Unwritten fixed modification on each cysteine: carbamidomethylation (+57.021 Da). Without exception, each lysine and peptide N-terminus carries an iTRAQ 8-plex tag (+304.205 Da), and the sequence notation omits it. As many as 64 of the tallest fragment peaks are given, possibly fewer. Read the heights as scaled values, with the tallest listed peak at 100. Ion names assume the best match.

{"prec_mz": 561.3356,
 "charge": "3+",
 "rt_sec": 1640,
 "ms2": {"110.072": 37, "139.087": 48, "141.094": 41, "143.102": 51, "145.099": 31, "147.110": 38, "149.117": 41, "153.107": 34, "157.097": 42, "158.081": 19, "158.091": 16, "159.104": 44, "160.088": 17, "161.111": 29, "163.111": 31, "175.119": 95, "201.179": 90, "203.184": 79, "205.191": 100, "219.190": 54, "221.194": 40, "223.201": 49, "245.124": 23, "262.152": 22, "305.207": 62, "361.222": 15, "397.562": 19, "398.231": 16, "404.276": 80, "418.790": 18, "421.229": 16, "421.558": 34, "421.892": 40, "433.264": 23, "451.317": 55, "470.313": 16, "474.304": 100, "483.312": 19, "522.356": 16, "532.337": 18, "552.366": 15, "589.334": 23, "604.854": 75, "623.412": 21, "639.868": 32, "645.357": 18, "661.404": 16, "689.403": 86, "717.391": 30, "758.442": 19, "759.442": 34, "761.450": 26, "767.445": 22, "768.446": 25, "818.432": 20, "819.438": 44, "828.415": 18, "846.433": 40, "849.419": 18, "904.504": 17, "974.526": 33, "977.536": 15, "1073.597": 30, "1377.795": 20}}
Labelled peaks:
y1 +R: 175.12
y2 +S: 262.15
y3 +V: 361.22
y4 +L: 474.30
y5 +D: 589.33
y6 +Q: 717.39
y7 +E: 846.43
y8++ +K: 639.87
b1 +V: 404.28
b2++ +K: 418.79
b3++ +E: 483.31
b5++ +QD: 604.85
b6++ +L: 661.40
y1-NH3: 158.09
y2-NH3: 245.12
y7-H2O: 828.42
Putative IDs:
* VKEQDLVSR | 99%
Chemical formula: C59[13C]14H128N20[15N]2O22 | Explained intensity: 27% | Bond coverage: 8 of 8

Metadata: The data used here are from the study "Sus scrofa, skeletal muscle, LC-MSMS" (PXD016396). In terms of species, the sample is from Sus scrofa domesticus. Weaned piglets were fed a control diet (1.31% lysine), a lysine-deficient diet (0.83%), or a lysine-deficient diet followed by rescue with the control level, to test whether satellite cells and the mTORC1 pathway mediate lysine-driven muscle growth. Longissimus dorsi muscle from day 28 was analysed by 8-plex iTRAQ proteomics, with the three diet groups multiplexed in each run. Digested with trypsin. Mass spectrometer Orbitrap Fusion, fragmentation HCD.